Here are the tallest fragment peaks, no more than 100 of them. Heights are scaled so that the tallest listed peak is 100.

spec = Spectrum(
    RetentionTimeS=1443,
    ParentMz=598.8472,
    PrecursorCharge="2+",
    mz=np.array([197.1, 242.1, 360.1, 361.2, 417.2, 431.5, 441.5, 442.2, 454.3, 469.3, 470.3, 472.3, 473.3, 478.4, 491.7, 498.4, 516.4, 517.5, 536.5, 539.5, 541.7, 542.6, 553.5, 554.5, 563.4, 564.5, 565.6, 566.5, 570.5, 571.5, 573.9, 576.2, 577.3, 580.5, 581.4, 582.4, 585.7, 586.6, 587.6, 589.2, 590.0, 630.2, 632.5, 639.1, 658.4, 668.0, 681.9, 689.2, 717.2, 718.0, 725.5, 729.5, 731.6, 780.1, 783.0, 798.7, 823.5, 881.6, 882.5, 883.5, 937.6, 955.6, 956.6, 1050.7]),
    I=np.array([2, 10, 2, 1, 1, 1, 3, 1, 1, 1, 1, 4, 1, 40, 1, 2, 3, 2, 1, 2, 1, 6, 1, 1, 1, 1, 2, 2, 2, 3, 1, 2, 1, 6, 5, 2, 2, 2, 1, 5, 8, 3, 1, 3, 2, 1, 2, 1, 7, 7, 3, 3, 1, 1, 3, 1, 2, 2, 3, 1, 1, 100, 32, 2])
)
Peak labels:
* 472.3 = y4
* 571.5 = y5
* 658.4 = y6
* 729.5 = y7
* 955.6 = y9
* 478.4 = y9^2
* 542.6 = y10^2
* 242.1 = b2
* 725.5 = b7
* 590.0 = precursor-H2O^2
* 473.3 = y4 M+1
* 956.6 = y9 M+1
Top hit: IKPEASVPLDK (firm, 99%)
PTMs: none
Chemical formula: C54H93N13O17
Calculated mass: 1195.6812 Da
Matched intensity: 66%
Cleavages seen: 6 of 10
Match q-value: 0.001

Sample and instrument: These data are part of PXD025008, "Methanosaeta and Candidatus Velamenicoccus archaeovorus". Sample details: run type: fraction series; organism: Methanosaeta and Candidatus Velamenicoccus archaeovorus (enrichment culture); material: cells; medium: methanogenic medium with limonene as carbon source; fraction: gel slice 10. Protease: trypsin. Instrument: LTQ Orbitrap Velos, CID. Fragment m/z values are accurate only to about 0.5.